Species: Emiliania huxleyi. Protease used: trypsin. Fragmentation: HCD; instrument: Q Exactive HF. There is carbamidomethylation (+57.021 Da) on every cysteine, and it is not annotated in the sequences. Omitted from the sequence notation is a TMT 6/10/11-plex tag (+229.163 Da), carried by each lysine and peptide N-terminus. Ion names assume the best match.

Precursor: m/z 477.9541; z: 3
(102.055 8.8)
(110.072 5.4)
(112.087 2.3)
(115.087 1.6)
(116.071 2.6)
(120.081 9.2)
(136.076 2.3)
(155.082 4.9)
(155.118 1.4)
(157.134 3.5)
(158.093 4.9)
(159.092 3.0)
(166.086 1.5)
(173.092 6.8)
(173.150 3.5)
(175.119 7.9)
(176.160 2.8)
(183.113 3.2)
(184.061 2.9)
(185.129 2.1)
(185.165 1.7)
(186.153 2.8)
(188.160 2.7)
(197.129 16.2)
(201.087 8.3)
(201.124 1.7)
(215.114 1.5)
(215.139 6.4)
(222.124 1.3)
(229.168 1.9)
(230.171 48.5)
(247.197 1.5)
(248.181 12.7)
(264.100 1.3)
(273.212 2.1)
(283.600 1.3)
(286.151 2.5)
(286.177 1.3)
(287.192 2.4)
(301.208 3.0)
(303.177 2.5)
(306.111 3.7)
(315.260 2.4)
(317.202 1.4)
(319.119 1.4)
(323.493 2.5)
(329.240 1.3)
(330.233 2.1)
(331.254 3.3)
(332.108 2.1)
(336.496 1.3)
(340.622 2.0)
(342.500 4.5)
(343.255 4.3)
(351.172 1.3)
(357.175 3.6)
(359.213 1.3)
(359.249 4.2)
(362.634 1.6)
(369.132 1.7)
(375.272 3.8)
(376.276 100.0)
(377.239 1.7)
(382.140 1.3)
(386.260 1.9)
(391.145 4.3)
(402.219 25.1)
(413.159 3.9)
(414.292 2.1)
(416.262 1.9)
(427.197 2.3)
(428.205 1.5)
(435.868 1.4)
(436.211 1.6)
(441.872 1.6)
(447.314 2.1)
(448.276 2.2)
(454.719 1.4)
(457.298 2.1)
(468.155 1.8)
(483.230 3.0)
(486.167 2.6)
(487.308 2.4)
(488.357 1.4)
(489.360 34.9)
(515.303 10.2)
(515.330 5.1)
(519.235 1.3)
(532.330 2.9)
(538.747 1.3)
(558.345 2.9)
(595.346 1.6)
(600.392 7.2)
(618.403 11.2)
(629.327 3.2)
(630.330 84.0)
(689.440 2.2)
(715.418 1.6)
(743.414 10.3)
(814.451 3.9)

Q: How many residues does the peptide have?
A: Length: 9 residues.

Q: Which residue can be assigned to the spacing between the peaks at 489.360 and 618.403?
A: A difference of 129.043 is observed; it matches glutamate (E), residue mass 129.043.

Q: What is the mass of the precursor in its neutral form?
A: 1430.840 Da, obtained as 3 × (m/z − 1.00728).

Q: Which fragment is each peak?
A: 376.276: y1; 489.360: y2; 618.403: y3; 689.440: y4; 287.192: b1; 402.219: b2; 515.303: b3; 630.330: b4; 743.414: b5; 814.451: b6; 359.249: y1-NH3; 600.392: y3-H2O; 487.308: a3; 715.418: a5; 157.134: int(LA-CO); 173.092: int(AE-CO); 185.129: int(LA); 201.087: int(AE); 102.055: imm. E; 230.171: intact tag

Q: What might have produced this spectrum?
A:
  GDLDLAEIK (confidence 0.99)

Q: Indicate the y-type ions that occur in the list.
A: y1, y2, y3 and y4.

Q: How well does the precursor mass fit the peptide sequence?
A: Theoretical m/z 477.9535; mass error +1.3 ppm.

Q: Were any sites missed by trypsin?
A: There are none.

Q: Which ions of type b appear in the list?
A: b1, b2, b3, b4, b5 and b6.